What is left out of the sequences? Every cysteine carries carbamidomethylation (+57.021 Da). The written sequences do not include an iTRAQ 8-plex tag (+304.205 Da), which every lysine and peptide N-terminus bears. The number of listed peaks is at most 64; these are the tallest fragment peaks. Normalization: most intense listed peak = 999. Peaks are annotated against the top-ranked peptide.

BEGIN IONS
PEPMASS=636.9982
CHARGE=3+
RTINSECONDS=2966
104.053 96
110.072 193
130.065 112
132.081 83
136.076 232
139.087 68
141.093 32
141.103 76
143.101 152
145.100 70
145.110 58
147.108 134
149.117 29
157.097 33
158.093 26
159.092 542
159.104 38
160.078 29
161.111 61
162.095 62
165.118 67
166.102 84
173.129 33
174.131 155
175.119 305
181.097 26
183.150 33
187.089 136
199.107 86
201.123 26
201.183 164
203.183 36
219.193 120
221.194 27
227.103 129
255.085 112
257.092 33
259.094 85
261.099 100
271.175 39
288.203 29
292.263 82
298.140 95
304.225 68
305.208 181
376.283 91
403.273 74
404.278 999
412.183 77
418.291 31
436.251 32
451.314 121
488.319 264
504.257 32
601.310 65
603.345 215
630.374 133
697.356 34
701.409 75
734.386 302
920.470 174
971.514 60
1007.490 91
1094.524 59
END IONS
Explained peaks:
imm. M	104.05
y1-NH3+	158.09
imm. W	159.09
internal TV-CO	173.13
y1+	175.12
internal PE-CO	199.11
internal TV	201.12
internal PE	227.10
y2-NH3+	271.18
y2+	288.20
internal PEA	298.14
a1+	376.28
b1+	404.28
internal PEAN	412.18
y4+	488.32
y8++	504.26
y5+	603.35
b3+	630.37
b4+	701.41
y6+	734.39
y7+	920.47
b7-H2O+	971.51
y8+	1007.49
y9+	1094.52
Ranking:
1. VPEANSSWMDTVIR (99%)
Modifications: only the fixed ones
Elemental formula: C76[13C]7H133N22[15N]O26S
Mass error: +0.5 ppm
Share of listed intensity explained: 54%
Backbone bonds with an ion: 11 of 13
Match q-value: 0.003
Observed mass: 1907.973 Da
Order taken from the database: P2-E3, T11-V12

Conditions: Enzymatic digestion was performed using trypsin. Measured on Q Exactive.